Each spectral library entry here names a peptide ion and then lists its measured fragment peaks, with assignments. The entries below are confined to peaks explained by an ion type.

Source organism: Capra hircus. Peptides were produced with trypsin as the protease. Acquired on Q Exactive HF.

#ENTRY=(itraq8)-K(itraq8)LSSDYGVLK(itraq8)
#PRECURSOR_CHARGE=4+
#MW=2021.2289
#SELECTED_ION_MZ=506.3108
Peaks
136.076 [381][immonium Y] 282.701 [62][y2²⁺] 305.208 [74][intact tag] 369.256 [368][b1²⁺] 425.798 [176][b2²⁺] 451.314 [689][y1] 460.308 [67][b3-H2O²⁺] 469.315 [83][b3²⁺]
503.823 [39][b4-H2O²⁺] 512.831 [65][b4²⁺] 561.344 [56][b5-H2O²⁺] 564.400 [297][y2] 570.343 [999][b5²⁺] 651.876 [161][b6²⁺] 671.383 [40][b7-H2O²⁺] 680.385 [406][b7²⁺]
737.499 [38][b1]
Confidence: near certain

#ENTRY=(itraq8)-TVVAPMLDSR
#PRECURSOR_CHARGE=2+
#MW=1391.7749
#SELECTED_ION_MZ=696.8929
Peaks
112.087 [49][immonium R-NH3] 158.092 [81][y1-NH3] 175.119 [191][y1] 201.106 [43][int PM-CO] 229.100 [103][int PM] 245.125 [101][y2-NH3] 262.151 [999][y2] 305.210 [47][intact tag]
342.187 [60][int PML] 360.155 [44][y3-NH3] 406.257 [153][b1] 457.209 [92][int PMLD] 477.330 [41][a2] 487.313 [81][b2-H2O] 505.325 [182][b2] 604.394 [128][b3]
675.429 [110][b4] 687.890 [43][p-H2O²⁺] 701.328 [100][y6-NH3] 718.357 [176][y6] 789.394 [178][y7] 888.460 [177][y8] 987.529 [180][y9]
Confidence: near certain

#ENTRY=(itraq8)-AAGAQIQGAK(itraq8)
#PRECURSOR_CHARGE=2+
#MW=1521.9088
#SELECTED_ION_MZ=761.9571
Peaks
101.071 [111][immonium Q] 257.123 [114][int GAQ] 305.208 [229][intact tag] 348.249 [123][a1] 376.245 [999][b1] 419.292 [104][a2] 447.283 [332][b2] 451.313 [358][y1]
504.303 [355][b3] 522.353 [131][y2] 547.346 [136][a4] 575.341 [433][b4] 579.372 [300][y3] 675.404 [131][a5] 690.404 [125][y4-NH3] 703.399 [826][b5]
707.430 [145][y4] 816.483 [278][b6] 820.516 [124][y5] 944.541 [151][b7] 1001.567 [113][b8] 1072.603 [81][b9] 1147.665 [110][y9]
Confidence: near certain

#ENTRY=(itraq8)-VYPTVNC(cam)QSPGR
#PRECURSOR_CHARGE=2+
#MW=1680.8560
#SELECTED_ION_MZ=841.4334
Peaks
175.119 [162][y1] 312.168 [231][y3-NH3] 329.194 [265][y3] 376.284 [225][a1] 404.278 [999][b1] 416.227 [115][y4] 539.348 [133][a2] 567.346 [198][b2]
818.360 [180][y7] 1018.468 [116][y9] 1115.525 [952][y10] 1278.590 [720][y11]
Confidence: near certain

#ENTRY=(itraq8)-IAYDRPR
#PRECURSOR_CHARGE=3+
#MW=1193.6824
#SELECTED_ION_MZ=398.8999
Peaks
112.087 [233][immonium R-NH3] 136.076 [999][immonium Y] 175.119 [594][y1] 206.128 [99][y3-NH3²⁺] 207.113 [214][int AY-CO] 214.641 [423][y3²⁺] 235.108 [98][int AY] 254.161 [125][y2-H2O]
255.146 [277][y2-NH3] 272.172 [601][y2] 389.203 [144][y6²⁺] 411.248 [225][y3-NH3] 418.293 [545][b1] 428.274 [176][y3] 489.336 [146][b2] 526.276 [329][y4-NH3]
689.338 [289][y5-NH3] 760.374 [322][y6-NH3] 777.403 [162][y6]
Confidence: very likely

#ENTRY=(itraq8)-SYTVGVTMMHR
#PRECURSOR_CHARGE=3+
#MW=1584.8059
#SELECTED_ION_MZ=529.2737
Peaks
104.053 [180][immonium M] 110.071 [854][immonium H] 129.102 [398][int VG-CO] 136.076 [999][immonium Y] 157.097 [346][int VG] 158.092 [138][y1-NH3] 173.128 [201][int TV-CO] 175.119 [925][y1]
201.123 [111][int TV] 258.145 [222][int TVG] 269.107 [212][int MH] 295.151 [379][y2-NH3] 312.177 [225][y2] 392.241 [981][b1] 426.192 [158][y3-NH3] 443.218 [441][y3]
527.309 [333][a2] 537.293 [312][b2-H2O] 555.304 [630][b2] 574.259 [396][y4] 638.340 [785][b3-H2O] 656.351 [595][b3] 675.306 [804][y5] 774.374 [149][y6]
812.445 [340][b5] 814.371 [130][y7-NH3] 831.396 [732][y7] 930.470 [113][y8]
Confidence: near certain